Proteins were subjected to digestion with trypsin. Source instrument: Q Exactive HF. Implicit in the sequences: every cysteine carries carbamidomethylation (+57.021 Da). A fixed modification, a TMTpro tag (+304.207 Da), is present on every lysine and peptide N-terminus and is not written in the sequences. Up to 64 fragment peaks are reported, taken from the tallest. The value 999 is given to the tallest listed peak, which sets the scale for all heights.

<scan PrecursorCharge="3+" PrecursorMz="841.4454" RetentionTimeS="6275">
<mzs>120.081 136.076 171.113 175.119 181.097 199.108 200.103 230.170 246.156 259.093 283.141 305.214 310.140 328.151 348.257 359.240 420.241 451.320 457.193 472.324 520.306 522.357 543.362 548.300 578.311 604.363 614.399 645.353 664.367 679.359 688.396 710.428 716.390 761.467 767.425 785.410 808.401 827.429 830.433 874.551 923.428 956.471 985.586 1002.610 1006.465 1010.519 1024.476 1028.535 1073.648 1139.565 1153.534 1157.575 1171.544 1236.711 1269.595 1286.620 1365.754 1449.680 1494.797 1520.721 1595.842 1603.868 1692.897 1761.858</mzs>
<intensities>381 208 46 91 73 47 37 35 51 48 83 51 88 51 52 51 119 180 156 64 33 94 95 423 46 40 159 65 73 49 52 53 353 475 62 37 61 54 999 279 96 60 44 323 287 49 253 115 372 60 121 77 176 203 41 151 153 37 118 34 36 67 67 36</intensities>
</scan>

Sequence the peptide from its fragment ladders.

The precursor's neutral mass is 2521.314 Da, given m/z 841.4454 and charge 3+.

Starting from water plus a proton (19.018), the y series reads from the C-terminus:
y1 175.119: +156.101 = R
y2 246.156: +71.037 = A
y3 359.240: +113.084 = L/I
y4 472.324: +113.084 = L/I
y5 543.362: +71.038 = A
y6 614.399: +71.037 = A
y7 761.467: +147.068 = F
y8 874.551: +113.084 = L/I
y9 1002.610: +128.059 = Q
y10 1073.648: +71.038 = A
y11 1236.711: +163.063 = Y
y12 1365.754: +129.043 = E
y13 1494.797: +129.043 = E
y14 1595.842: +101.045 = T
y15 1692.897: +97.055 = P
Gap from the last y ion to MH+: 829.42 = a gap of unknown composition

b ions: N-terminus first, starting mass one proton (1.007):
b1 420.241: +419.234 = D with the terminal +304.21
b2 548.300: +128.059 = Q
b3 645.353: +97.053 = P
b4 716.390: +71.037 = A
b5 830.433: +114.043 = N
b7 1028.535: +198.102 = perhaps P + T (order unknown)
b8 1157.575: +129.040 = E
b9 1286.620: +129.045 = E
b10 1449.680: +163.060 = Y
b11 1520.721: +71.041 = A
b13 1761.858: +241.137 = perhaps L/I + Q (order unknown)

The peptide DQPANPTEEYAQLFAALIAR is the match, with a theoretical mass of 2521.314 Da. Caveat: nothing in these steps tells L from I.

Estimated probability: 99%
Annotated peaks: [(120.081, "immonium F"), (136.076, "immonium Y"), (171.113, "internal-PT-CO"), (175.119, "y1"), (181.097, "internal-PT-H2O"), (199.108, "internal-PT"), (200.103, "internal-AQ"), (246.156, "y2"), (259.093, "internal-EE"), (283.141, "internal-PAN"), (305.214, "whole tag"), (310.140, "internal-PTE-H2O"), (328.151, "internal-PTE"), (359.240, "y3"), (420.241, "b1"), (457.193, "internal-PTEE"), (472.324, "y4"), (520.306, "a2"), (543.362, "y5"), (548.300, "b2"), (614.399, "y6"), (645.353, "b3"), (688.396, "a4"), (716.390, "b4"), (761.467, "y7"), (830.433, "b5"), (874.551, "y8"), (985.586, "y9-NH3"), (1002.610, "y9"), (1010.519, "b7-H2O"), (1028.535, "b7"), (1073.648, "y10"), (1139.565, "b8-H2O"), (1157.575, "b8"), (1236.711, "y11"), (1269.595, "b9-NH3"), (1286.620, "b9"), (1365.754, "y12"), (1449.680, "b10"), (1494.797, "y13"), (1520.721, "b11"), (1595.842, "y14"), (1692.897, "y15"), (1761.858, "b13")]